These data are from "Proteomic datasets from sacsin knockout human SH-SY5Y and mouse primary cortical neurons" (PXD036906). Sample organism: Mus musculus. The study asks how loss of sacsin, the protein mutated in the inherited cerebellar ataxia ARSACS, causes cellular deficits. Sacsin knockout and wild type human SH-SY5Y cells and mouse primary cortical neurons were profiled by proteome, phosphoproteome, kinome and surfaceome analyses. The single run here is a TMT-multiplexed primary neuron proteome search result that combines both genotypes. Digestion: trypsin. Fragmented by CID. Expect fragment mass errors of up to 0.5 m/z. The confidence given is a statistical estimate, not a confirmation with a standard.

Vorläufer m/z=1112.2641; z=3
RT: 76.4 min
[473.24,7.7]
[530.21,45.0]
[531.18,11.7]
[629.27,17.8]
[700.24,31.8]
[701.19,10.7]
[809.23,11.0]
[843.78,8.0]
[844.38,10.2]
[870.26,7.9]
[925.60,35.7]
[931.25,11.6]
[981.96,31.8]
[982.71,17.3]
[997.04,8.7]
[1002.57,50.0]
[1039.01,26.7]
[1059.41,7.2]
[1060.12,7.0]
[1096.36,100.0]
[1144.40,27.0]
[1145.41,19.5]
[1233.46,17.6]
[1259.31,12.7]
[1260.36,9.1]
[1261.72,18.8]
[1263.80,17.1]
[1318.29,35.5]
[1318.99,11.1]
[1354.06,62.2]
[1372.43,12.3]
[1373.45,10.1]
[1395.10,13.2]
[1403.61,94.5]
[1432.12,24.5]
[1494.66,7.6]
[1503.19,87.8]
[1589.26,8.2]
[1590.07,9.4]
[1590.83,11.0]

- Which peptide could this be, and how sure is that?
  (+229.16)-TPPQRPPPQGC(+57.02)LQYILDC(+57.02)NGIAVGPK(+229.16) 0.99

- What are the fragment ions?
  y2 +PK(+229.16)	473.24
y3 +G	530.21
y4 +V	629.27
y5 +A	700.24
y7 +GI	870.26
y9 +C(+57.02)N	1144.40
y11 +LD	1372.43
y21^2+	1263.80
y25^2+	1503.19
b5	809.23
b13^2+	844.38
b14^2+ +Y	925.60
b15^2+ +I	981.96
b16^2+ +L	1039.01
b17^2+ +D	1096.36
b19^2+ +C(+57.02)N	1233.46
b20^2+ +G	1261.72
b21^2+ +I	1318.29
b22^2+ +A	1354.06
b23^2+ +V	1403.61
b24^2+ +G	1432.12
y25-NH3^2+	1494.66
y3 13C	531.18
y5 13C	701.19
y9 13C	1145.41
y11 13C	1373.45

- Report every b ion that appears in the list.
  b5, b13, b14, b15, b16, b17, b19, b20, b21, b22, b23 and b24.